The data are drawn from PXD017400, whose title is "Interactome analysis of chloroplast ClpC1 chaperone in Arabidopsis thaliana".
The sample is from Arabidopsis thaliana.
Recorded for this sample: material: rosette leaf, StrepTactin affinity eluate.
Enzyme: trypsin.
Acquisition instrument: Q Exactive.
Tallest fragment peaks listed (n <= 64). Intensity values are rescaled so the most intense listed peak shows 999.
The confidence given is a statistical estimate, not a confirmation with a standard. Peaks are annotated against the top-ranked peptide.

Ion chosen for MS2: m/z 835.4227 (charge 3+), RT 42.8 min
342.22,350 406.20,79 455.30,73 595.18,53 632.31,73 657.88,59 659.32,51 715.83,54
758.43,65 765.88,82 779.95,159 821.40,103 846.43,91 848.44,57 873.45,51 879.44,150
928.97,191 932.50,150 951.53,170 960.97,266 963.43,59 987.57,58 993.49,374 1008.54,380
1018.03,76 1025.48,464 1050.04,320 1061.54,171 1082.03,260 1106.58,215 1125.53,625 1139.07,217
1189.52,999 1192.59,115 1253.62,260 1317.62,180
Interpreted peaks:
1189.52: y9
1125.53: y9-CH4SO
1025.48: y16 2+
993.49: y16-CH4SO 2+
1050.04: y17-CH4SO 2+
960.97: y15 2+
1253.62: y10-CH4SO
1082.03: y17 2+
928.97: y15-CH4SO 2+
1317.62: y10
879.44: y14 2+
821.40: y13-NH3 2+
765.88: y12 2+
963.43: y7
659.32: y10 2+
Best candidate: DILLEYVQNVKPEFM[Oxidation]EM[Oxidation]FVK, 90%
Modifications: oxidation on M15 and oxidation on M17; Elemental formula: C115H178N24O34S2; Theoretical neutral mass: 2503.2379 Da; Precursor mass error: +3.4 ppm; Intensity explained: 62%; Bond coverage: 8 of 19; Precursor neutral mass: 2503.246 Da